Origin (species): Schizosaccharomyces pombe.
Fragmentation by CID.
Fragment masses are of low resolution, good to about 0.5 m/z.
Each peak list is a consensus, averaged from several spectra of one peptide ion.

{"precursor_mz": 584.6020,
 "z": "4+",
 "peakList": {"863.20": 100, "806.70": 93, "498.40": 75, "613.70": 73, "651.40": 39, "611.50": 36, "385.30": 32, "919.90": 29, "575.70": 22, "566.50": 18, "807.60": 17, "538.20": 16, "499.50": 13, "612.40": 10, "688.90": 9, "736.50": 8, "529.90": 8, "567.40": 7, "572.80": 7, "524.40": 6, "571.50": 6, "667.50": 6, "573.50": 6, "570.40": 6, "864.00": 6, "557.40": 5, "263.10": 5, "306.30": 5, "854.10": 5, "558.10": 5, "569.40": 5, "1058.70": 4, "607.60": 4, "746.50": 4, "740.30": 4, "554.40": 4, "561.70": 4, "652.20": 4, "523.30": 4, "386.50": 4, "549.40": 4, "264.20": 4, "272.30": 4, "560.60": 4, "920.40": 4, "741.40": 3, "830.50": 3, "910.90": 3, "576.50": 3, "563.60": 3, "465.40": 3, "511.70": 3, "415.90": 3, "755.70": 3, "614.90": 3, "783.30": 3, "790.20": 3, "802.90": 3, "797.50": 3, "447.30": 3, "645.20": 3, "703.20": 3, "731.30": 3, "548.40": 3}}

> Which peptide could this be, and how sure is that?
HPGVNLLVDIKPVNDLLIIPR
Match confidence: very high

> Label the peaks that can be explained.
y2 at 272.30; y3 at 385.30; y4 at 498.40; y5 at 611.50; y10^2+ at 575.70; b8 at 830.50; b10 at 1058.70; b15^2+ at 806.70; b15^3+ at 538.20; b16^2+ at 863.20; b17^2+ at 919.90; b17^3+ at 613.70; b18^3+ at 651.40; b19^3+ at 688.90; y10-H2O^2+ at 566.50; y4 isotope at 499.50; y5 isotope at 612.40